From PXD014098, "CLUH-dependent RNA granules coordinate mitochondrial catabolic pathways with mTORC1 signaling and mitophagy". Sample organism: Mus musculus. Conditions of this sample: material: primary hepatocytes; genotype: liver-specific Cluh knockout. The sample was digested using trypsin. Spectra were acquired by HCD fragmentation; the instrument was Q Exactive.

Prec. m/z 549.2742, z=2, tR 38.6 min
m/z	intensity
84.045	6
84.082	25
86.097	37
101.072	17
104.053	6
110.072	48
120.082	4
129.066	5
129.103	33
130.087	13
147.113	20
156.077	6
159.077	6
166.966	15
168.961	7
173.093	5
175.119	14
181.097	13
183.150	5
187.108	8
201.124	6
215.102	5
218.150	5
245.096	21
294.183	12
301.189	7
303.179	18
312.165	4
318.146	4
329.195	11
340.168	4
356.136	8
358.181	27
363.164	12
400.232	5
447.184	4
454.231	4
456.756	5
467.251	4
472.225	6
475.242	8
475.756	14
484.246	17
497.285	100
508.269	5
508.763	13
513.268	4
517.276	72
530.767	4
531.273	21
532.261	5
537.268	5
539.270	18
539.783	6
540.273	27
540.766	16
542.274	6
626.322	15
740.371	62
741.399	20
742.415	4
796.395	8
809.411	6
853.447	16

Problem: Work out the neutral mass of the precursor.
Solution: The calculation (m/z − 1.00728) × 2 returns 1096.534 Da.

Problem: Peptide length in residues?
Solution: The peptide has 10 residues.

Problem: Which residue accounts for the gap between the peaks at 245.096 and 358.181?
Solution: Here the gap is 113.085, a match for leucine or isoleucine (L/I) with its residue mass of 113.084.

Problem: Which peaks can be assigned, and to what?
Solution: [(497.285, "y5"), (517.276, "precursor-CH4SO²⁺"), (740.371, "y7"), (86.097, "Imm-L/I"), (358.181, "b3"), (540.273, "precursor-H2O²⁺"), (245.096, "b2"), (540.766, "precursor-NH3²⁺"), (626.322, "y6"), (175.119, "y1"), (475.756, "y9²⁺"), (181.097, "b2-CH4SO"), (294.183, "b3-CH4SO"), (329.195, "y3"), (84.045, "Imm-E-H2O"), (104.053, "Imm-M"), (472.225, "b4"), (537.268, "b5-CH4SO"), (400.232, "y4"), (340.168, "b3-H2O"), (312.165, "y3-NH3"), (454.231, "internal PINE")]

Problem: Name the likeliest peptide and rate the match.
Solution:
1) M[+15.9949]PINEPAPGR | secure